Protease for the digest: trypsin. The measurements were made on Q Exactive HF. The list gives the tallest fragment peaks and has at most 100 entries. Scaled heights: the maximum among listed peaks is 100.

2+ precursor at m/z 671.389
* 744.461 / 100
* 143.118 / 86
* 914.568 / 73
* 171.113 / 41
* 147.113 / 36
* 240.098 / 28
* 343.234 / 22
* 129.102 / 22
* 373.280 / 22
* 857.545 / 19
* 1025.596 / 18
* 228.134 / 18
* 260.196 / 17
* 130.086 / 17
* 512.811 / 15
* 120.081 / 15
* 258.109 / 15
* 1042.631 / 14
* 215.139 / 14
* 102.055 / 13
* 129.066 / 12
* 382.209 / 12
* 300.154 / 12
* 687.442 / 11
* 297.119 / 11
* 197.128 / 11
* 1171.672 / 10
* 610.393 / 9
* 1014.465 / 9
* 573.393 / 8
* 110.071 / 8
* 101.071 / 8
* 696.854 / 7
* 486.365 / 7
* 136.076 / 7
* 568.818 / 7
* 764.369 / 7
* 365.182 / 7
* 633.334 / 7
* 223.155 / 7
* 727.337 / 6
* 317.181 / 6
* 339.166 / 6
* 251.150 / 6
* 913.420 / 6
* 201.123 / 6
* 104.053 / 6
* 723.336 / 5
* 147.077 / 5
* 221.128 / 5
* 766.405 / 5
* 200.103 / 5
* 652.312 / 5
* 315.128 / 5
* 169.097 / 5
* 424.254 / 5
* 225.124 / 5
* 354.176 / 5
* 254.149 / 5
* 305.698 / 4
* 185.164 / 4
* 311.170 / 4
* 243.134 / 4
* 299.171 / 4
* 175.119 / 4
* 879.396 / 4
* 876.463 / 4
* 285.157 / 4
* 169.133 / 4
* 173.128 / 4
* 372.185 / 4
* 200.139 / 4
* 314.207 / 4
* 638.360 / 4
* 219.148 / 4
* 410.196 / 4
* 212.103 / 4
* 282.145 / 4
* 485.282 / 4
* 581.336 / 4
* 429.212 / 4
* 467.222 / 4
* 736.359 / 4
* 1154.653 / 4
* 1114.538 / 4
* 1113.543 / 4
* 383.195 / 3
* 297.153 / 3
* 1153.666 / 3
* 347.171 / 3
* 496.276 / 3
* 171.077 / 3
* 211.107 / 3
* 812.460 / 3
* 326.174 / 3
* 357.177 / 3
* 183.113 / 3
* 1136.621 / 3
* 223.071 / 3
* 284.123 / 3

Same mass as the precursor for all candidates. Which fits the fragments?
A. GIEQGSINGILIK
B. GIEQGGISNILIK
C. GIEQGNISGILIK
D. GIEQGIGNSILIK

Candidate D: GIEQGIGNSILIK. The counts of b and y ions that match are 10 for A, 11 for B, 10 for C and 13 for D.

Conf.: firm, 99%
Annotated peaks: 744.461 = y7; 143.118 = a2; 914.568 = y9; 171.113 = b2; 147.113 = y1; 240.098 = int. EQ-H2O; 129.102 = y1-H2O; 373.280 = y3; 857.545 = y8; 1025.596 = y10-NH3; 228.134 = int. GIG; 260.196 = y2; 130.086 = y1-NH3; 512.811 = y10-H2O++; 258.109 = int. EQ; 1042.631 = y10; 215.139 = int. IE-CO; 102.055 = immonium E; 300.154 = b3; 687.442 = y6; 297.119 = int. EQG-H2O; 1171.672 = y11; 573.393 = y5; 101.071 = immonium Q; 486.365 = y4; 201.123 = int. SI; 315.128 = int. EQG; 225.124 = int. IE-H2O; 243.134 = int. IE; 299.171 = int. QGI; 285.157 = int. IGN; 173.128 = int. SI-CO; 372.185 = int. IGNS; 314.207 = int. SIL; 282.145 = b3-H2O; 467.222 = b5-H2O; 1154.653 = y11-NH3; 1153.666 = y11-H2O; 183.113 = int. SI-H2O